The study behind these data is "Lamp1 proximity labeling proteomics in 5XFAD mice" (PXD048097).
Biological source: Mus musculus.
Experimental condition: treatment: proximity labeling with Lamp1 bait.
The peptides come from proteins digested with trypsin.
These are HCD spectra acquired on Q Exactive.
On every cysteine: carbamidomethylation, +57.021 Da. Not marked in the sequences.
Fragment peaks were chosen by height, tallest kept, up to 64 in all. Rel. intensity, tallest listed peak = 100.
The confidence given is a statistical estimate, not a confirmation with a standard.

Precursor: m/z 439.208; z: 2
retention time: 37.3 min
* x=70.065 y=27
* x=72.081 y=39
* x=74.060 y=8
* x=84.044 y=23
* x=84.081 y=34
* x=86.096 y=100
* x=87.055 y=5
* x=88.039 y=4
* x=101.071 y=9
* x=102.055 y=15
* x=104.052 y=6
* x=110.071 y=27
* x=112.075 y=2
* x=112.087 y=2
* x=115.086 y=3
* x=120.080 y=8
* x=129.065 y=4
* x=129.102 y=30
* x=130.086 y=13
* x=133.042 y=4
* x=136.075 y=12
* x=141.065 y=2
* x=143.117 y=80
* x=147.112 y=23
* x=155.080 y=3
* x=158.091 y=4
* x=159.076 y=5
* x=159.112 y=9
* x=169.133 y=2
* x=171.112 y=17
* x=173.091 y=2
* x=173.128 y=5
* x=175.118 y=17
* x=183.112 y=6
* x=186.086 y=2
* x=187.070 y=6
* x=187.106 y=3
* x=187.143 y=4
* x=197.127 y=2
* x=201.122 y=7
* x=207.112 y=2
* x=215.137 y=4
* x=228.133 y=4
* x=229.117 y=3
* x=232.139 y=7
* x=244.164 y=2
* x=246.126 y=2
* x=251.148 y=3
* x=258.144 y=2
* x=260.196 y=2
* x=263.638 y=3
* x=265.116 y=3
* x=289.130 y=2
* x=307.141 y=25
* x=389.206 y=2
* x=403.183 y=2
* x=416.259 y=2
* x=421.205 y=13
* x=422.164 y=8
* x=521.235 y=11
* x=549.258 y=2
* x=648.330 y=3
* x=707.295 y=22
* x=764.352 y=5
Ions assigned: 147.112 -> y1, 307.141 -> y2, 422.164 -> y3, 521.235 -> y4, 707.295 -> y6, 171.112 -> b2, 228.133 -> b3, 129.102 -> y1-H2O, 130.086 -> y1-NH3, 289.130 -> y2-H2O, 143.117 -> a2, 159.076 -> int GE-CO, 187.070 -> int GE, 201.122 -> int EV-CO, 229.117 -> int EV, 72.081 -> V immonium, 84.044 -> E-H2O immonium, 84.081 -> K-NH3 immonium, 86.096 -> L/I immonium, 88.039 -> D immonium, 102.055 -> E immonium, 133.042 -> C(cam) immonium
Sequences that fit:
- GLGEVDCK (confidence 0.99)
Intensity explained: 68%; Protein: Brefeldin A-inhibited guanine nucleotide-exchange protein 3 (Arfgef3, Q3UGY8); Residues: 1359-1366; Taxon: Mus musculus; Measured neutral mass: 876.401 Da